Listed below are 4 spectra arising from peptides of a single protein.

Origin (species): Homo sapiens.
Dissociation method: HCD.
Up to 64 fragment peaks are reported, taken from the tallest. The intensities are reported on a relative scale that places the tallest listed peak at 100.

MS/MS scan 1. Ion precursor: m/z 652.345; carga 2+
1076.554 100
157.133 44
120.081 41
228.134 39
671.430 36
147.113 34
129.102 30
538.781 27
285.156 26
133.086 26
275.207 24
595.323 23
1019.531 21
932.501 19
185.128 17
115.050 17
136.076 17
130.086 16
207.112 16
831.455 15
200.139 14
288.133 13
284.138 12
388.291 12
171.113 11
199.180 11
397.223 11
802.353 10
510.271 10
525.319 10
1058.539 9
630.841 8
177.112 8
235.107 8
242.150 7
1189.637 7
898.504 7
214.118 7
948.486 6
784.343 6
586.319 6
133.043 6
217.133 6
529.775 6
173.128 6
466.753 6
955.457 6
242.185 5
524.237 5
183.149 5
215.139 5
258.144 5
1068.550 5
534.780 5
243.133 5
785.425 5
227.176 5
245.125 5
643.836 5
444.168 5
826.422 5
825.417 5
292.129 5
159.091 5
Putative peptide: [+43.0058]-AIGSTC[+57.0215]PWLKK (confident, 99%)
Annotation:
m/z 1076.554: y9
m/z 228.134: b2
m/z 671.430: y5
m/z 147.113: y1
m/z 129.102: y1-H2O
m/z 538.781: y9 2+
m/z 285.156: b3
m/z 275.207: y2
m/z 595.323: y10 2+
m/z 1019.531: y8
m/z 932.501: y7
m/z 115.050: b1
m/z 130.086: y1-NH3
m/z 831.455: y6
m/z 200.139: a2
m/z 284.138: int PW
m/z 388.291: y3
m/z 171.113: int IG
m/z 397.223: int PWL
m/z 510.271: y8 2+
m/z 525.319: int PWLK
m/z 1058.539: y9-H2O
m/z 1189.637: y10
m/z 586.319: y10-H2O 2+
m/z 133.043: imm(C(cam))
m/z 529.775: y9-H2O 2+
m/z 466.753: y7 2+
m/z 242.185: int LK
m/z 258.144: int IGS
m/z 643.836: precursor-NH3 2+
m/z 444.168: int C[+57.0215]PW
m/z 159.091: imm(W)

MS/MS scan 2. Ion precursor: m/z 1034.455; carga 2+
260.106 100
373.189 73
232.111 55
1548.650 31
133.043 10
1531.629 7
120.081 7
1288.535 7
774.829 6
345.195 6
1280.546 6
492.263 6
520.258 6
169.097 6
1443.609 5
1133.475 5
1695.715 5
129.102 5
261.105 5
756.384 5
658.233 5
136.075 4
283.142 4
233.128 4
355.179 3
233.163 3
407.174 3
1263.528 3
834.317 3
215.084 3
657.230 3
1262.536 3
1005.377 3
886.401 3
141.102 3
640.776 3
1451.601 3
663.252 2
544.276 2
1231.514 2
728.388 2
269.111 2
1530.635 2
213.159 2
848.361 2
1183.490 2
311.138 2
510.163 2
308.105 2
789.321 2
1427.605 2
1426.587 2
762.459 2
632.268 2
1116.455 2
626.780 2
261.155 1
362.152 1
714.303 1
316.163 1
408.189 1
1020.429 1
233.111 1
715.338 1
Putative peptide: C[+57.0215]VLFPYGGC[+57.0215]QGNGNKFYS (confident, 99%)
Annotation:
m/z 260.106: b2
m/z 373.189: b3
m/z 232.111: a2
m/z 1548.650: y14
m/z 133.043: a1
m/z 1531.629: y14-NH3
m/z 120.081: imm(F)
m/z 1288.535: y12
m/z 774.829: y14 2+
m/z 345.195: a3
m/z 492.263: a4
m/z 520.258: b4
m/z 1695.715: y15
m/z 136.075: imm(Y)
m/z 283.142: int FY-CO
m/z 355.179: b3-H2O
m/z 886.401: y8
m/z 1451.601: y13
m/z 663.252: int PYGGC[+57.0215]Q
m/z 544.276: y4
m/z 1231.514: y11
m/z 269.111: y2
m/z 1530.635: y14-H2O
m/z 213.159: int VL
m/z 848.361: y15 2+
m/z 311.138: int FY
m/z 408.189: int FPY
m/z 715.338: y6

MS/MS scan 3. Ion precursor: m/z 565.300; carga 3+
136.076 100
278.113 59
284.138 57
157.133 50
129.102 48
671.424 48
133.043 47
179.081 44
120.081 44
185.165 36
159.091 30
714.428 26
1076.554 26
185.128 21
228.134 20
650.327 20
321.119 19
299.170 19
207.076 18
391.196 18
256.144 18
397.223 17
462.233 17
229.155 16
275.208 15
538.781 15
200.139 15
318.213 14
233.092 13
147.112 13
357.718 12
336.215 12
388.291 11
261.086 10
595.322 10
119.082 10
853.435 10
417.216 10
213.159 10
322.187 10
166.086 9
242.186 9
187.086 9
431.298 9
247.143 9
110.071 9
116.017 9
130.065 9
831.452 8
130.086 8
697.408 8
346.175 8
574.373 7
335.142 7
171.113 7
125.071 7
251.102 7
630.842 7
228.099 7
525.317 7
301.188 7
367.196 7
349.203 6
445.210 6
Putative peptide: [+43.0058]-YNLAIGSTC[+57.0215]PWLKK (fairly confident, 90%)
Annotation:
m/z 136.076: imm(Y)
m/z 129.102: y1-H2O
m/z 671.424: y5
m/z 133.043: imm(C(cam))
m/z 179.081: a1
m/z 159.091: imm(W)
m/z 1076.554: y9
m/z 321.119: b2
m/z 299.170: int NLA
m/z 207.076: b1
m/z 397.223: int PWL
m/z 275.208: y2
m/z 538.781: y9 2+
m/z 147.112: y1
m/z 336.215: y5 2+
m/z 388.291: y3
m/z 595.322: y10 2+
m/z 831.452: y6
m/z 130.086: y1-NH3
m/z 574.373: y4
m/z 630.842: y11 2+
m/z 525.317: int PWLK

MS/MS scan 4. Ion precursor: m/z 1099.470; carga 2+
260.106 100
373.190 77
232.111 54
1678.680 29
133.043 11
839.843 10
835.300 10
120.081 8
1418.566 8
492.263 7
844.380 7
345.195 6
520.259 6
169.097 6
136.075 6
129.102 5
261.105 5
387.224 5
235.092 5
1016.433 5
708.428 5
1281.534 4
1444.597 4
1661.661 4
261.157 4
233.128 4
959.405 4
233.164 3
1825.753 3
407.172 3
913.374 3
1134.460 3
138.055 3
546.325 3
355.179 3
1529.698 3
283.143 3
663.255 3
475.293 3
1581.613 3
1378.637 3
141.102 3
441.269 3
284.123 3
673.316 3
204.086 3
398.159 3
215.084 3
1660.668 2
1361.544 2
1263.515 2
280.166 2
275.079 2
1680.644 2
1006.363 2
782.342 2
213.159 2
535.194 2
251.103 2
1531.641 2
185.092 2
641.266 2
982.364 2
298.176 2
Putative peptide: C[+57.0215]VLFPYGGC[+57.0215]QGN[+0.9840]GNKFYSE (confident, 98%)
Annotation:
m/z 260.106: b2
m/z 373.190: b3
m/z 232.111: a2
m/z 1678.680: y15
m/z 133.043: a1
m/z 839.843: y15 2+
m/z 120.081: imm(F)
m/z 1418.566: y13
m/z 492.263: a4
m/z 844.380: y7
m/z 345.195: a3
m/z 520.259: b4
m/z 136.075: imm(Y)
m/z 235.092: y2
m/z 1016.433: y9
m/z 1661.661: y15-NH3
m/z 959.405: y8
m/z 1825.753: y16
m/z 913.374: y16 2+
m/z 355.179: b3-H2O
m/z 663.255: int PYGGC[+57.0215]Q
m/z 1581.613: y14
m/z 673.316: y5
m/z 398.159: y3
m/z 1660.668: y15-H2O
m/z 1361.544: y12
m/z 275.079: int GGC[+57.0215]
m/z 213.159: int VL
m/z 535.194: int PYGGC[+57.0215]
m/z 251.103: int YS

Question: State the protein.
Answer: Protein AMBP (AMBP, P02760).

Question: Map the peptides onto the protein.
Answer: YNLAIGSTCPWLKK (45-58), AIGSTCPWLKK (48-58), CVLFPYGGCQGNGNKFYS (312-329), CVLFPYGGCQGNGNKFYSE (312-330).

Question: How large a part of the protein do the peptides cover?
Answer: 9% coverage, from 33 of 352 residues.